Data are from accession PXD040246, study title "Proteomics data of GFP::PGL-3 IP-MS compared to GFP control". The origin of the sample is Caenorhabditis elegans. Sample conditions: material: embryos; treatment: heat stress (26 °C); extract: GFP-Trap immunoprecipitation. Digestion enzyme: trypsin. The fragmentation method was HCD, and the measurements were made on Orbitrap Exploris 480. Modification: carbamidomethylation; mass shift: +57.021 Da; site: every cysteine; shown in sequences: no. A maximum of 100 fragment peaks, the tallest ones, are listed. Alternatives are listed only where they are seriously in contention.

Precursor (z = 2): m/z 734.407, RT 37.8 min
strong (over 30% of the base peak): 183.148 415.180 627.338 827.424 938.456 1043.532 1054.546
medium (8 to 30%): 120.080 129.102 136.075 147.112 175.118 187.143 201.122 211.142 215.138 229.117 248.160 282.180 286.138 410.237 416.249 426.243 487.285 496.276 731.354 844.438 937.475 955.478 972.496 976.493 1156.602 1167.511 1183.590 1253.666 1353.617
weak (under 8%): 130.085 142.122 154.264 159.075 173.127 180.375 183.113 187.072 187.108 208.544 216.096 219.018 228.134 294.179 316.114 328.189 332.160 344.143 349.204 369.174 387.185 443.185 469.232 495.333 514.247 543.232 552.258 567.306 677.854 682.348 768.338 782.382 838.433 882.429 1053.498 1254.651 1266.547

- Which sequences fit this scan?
  ITPLAQIDEAPATK, probability 99%

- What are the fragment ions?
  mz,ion
129.102,y(1)-H2O
130.085,y(1)-NH3
147.112,y(1)
183.148,internal PL-CO
187.143,a(2)
201.122,internal ID-CO
211.142,internal PL
215.138,b(2)
229.117,internal ID
248.160,y(2)
282.180,internal PLA
294.179,b(3)-H2O
316.114,internal DEA
369.174,internal EAPA
410.237,internal PLAQ
416.249,y(4)
487.285,y(5)
627.338,y(12)++
731.354,y(7)
844.438,y(8)
972.496,y(9)
1043.532,y(10)
1253.666,y(12)

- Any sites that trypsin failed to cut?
  Missed cleavages: none.

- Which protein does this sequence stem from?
  Pharynx and intestine in excess protein 1 (pie-1, Q94131), residues 74 to 87.

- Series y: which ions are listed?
  y1, y2, y4, y5, y7, y8, y9, y10 and y12.

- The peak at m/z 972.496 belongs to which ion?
  At m/z 972.496: y(9), corresponding to the last 9 residues (QIDEAPATK), charge 1+.